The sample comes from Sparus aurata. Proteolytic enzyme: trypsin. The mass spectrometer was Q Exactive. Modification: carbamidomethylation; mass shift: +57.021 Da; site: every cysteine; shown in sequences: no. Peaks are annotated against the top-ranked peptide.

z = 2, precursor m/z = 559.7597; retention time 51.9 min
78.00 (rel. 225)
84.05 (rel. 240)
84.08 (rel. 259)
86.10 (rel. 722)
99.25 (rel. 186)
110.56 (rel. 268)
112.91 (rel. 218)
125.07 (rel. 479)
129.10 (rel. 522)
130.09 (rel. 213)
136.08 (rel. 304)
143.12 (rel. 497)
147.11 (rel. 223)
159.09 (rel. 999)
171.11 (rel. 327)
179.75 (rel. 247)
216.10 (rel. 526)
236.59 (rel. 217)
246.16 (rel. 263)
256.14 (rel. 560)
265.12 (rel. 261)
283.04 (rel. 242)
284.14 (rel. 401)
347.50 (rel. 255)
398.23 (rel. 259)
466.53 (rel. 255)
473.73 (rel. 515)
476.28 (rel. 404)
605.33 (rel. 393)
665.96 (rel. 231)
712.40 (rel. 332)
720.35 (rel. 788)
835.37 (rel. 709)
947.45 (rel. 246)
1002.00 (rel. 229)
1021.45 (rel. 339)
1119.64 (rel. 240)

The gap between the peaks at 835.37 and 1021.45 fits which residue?
Peak-to-peak difference 186.08; matches tryptophan (W), residue mass 186.08.

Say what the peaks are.
476.28 is y4, 605.33 is y5, 720.35 is y6, 835.37 is y7, 1021.45 is y8, 284.14 is b2, 256.14 is a2, 84.05 is imm E-H2O, 86.10 is imm L/I, 159.09 is imm W

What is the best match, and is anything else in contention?
PWDDETLSR (almost certain, 99%)

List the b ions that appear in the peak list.
b2.

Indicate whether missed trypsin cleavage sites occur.
None present.